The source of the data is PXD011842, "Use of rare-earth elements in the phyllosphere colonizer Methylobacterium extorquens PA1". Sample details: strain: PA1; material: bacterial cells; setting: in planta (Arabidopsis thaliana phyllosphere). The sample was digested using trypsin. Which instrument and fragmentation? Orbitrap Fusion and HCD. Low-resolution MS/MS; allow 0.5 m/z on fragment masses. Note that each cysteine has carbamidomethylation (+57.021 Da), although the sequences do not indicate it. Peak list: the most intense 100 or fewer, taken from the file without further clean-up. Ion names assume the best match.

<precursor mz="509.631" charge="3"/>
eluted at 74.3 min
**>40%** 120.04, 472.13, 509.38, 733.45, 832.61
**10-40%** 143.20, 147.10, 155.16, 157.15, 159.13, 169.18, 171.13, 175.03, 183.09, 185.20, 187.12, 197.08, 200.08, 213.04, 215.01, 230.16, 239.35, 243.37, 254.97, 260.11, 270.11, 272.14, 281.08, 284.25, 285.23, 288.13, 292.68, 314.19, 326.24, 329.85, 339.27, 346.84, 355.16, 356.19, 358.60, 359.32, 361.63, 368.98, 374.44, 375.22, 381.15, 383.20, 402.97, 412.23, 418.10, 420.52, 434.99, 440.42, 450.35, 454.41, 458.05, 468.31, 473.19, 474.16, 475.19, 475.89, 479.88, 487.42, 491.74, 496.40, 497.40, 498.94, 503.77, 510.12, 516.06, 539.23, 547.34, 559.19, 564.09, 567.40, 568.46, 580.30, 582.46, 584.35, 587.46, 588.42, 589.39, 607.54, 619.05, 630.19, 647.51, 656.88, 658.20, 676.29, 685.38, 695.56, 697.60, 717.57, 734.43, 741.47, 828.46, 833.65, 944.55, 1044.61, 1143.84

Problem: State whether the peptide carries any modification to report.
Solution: No modifications to list.

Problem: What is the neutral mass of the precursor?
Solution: 1525.871 Da, i.e. (m/z − 1.00728) × 3.

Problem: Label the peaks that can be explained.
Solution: 147.10 [y1+], 260.11 [y2+], 375.22 [y3+], 547.34 [y5+], 676.29 [y6+], 733.45 [y7+], 832.61 [y8+], 171.13 [b2+], 284.25 [b3+], 383.20 [b4+], 496.40 [b5+], 567.40 [b6+], 695.56 [b7+], 143.20 [a2+], 503.77 [p-H2O+++], 734.43 [y7+ M+1], 833.65 [y8+ M+1]

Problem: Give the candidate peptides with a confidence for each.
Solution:
1) LGLVLAQVGETADIK 99%

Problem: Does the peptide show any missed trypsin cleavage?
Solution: Zero.